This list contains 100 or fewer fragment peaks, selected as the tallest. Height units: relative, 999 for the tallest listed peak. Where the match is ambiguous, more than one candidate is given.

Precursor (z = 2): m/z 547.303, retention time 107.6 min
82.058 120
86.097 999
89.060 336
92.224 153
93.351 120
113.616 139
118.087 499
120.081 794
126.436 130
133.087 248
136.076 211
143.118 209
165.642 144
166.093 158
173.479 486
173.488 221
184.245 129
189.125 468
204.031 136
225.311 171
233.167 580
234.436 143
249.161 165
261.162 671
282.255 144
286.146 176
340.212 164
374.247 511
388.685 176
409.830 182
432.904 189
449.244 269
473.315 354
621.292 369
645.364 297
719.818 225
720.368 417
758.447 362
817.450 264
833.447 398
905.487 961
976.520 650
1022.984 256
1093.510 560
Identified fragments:
mz,ion
86.097,imm L/I
118.087,y1
120.081,imm F
189.125,y2
233.167,a2
261.162,b2
374.247,b3
449.244,y4
473.315,b4
621.292,y6
645.364,b6
720.368,y7
758.447,b7
833.447,y8
905.487,b8
976.520,b9
Leading candidate: FLLVGDLM[Oxidation]AV (prob. 99%)
Theoretical neutral mass: 1092.5889 Da | Matched intensity: 60% | Backbone bonds with an ion: 7 of 9 | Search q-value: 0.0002 | Source protein: Mitochondrial carrier homolog 1 (MTCH1, Q9NZJ7) | Protein positions: 328-337 | Precursor neutral mass: 1092.591 Da | Order not fixed by the main ion series: F1-L2, G5-D6

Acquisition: Taxonomy: Homo sapiens. Recorded for this sample: run type: fraction series; strain: SK-N-MC expressing HLA-A*02:01; material: cells; health: Ewing sarcoma; treatment: untreated; extract: HLA class I peptides (bb7.2 immunoprecipitation); fraction: 4. Digestion: none; peptides measured without protease treatment. The mass spectrometer used for acquisition was Orbitrap Fusion.